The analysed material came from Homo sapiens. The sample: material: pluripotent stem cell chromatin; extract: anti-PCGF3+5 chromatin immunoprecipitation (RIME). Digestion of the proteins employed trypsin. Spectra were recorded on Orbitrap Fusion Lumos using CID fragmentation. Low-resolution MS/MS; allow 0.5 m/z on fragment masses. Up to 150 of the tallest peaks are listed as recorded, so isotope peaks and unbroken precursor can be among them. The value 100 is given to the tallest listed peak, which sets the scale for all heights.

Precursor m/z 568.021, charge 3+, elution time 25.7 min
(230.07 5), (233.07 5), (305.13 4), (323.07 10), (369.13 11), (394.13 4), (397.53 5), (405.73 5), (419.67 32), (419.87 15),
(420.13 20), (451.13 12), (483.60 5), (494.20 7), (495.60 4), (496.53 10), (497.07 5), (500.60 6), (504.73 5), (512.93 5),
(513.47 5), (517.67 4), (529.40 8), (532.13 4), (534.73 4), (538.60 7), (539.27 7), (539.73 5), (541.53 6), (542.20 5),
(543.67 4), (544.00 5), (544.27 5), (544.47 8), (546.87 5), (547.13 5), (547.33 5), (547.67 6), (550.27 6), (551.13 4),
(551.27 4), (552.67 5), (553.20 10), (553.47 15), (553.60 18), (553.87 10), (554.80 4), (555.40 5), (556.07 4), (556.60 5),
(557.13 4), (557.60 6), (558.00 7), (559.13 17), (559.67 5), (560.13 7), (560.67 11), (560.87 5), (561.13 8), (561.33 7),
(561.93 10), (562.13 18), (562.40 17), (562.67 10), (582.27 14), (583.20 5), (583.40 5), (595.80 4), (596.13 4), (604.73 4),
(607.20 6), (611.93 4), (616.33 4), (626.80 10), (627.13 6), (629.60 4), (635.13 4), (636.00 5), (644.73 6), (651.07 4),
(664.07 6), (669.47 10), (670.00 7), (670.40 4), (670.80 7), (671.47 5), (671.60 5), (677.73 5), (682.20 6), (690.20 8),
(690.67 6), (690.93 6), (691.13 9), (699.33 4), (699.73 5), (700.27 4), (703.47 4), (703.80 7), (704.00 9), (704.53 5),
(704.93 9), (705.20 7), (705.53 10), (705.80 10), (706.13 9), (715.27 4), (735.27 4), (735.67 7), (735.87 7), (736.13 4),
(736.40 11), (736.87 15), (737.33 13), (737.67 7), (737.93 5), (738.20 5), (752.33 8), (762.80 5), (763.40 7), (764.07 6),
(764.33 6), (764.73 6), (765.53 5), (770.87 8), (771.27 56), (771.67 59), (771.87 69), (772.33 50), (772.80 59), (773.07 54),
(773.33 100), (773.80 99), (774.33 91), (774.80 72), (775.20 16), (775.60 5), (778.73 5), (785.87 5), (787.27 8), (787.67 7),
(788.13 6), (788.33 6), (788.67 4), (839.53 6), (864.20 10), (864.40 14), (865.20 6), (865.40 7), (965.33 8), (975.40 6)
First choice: [+304.2071]-K[+304.2071]TPGQMK[+304.2071] (prob. 85%)
Mods: a TMTpro tag on the N-terminus, a TMTpro tag on K1 and a TMTpro tag on K7; Calculated monoisotopic mass: 1701.0429 Da; Matched intensity: 8%; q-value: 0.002; Residues the ladder does not order: P3-Q5
Peak identities: b1++ 369.13 | b2++ 419.67 | y1 451.13 | b5++ 560.67 | precursor-H2O+++ 562.13 | y2 582.27 | y2 isotope 583.20 | b6++ 626.80 | b1 737.33 | y5 864.40